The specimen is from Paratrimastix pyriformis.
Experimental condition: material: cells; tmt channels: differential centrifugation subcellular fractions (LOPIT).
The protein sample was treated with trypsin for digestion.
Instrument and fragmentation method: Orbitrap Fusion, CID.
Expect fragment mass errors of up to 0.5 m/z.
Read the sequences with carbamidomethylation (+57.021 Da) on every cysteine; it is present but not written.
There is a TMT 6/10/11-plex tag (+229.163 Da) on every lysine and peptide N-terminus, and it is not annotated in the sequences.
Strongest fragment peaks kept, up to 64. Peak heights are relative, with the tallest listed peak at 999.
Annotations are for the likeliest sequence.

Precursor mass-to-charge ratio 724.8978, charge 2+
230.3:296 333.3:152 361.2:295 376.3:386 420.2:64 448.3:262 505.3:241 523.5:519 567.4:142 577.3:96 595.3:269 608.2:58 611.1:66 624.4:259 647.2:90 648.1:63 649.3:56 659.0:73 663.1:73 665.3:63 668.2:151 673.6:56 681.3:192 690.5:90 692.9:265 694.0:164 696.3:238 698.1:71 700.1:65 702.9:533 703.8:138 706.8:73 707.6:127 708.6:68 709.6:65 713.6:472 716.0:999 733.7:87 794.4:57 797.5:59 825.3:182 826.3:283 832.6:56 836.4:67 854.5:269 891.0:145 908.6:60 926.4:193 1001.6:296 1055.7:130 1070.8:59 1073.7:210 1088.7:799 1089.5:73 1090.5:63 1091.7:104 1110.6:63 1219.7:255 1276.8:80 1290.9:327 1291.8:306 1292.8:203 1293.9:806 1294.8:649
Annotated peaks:
376.3 y1 +K
523.5 y2 +F
624.4 y3 +T
854.5 y5 +ET
1001.6 y6 +F
1088.7 y7 +S
361.2 b1 +M
448.3 b2 +S
595.3 b3 +F
825.3 b5 +ET
926.4 b6 +T
1073.7 b7 +F
505.3 y2-H2O
836.4 y5-H2O
577.3 b3-H2O
908.6 b6-H2O
333.3 a1
420.2 a2
567.4 a3
797.5 a5
716.0 precursor-H2O²⁺
1089.5 y7+i
Interpretation: MSFETTFK - 98%
Modifications: only the fixed ones | Precursor error: +1.6 ppm | Share of listed intensity explained: 45% | From protein: DNA-directed RNA polymerase subunit (PAPYR_4329, A0ABQ8UK52) | Residues: 1820-1827 | Protein's organism: Paratrimastix pyriformis | Order taken from the database: E4-T5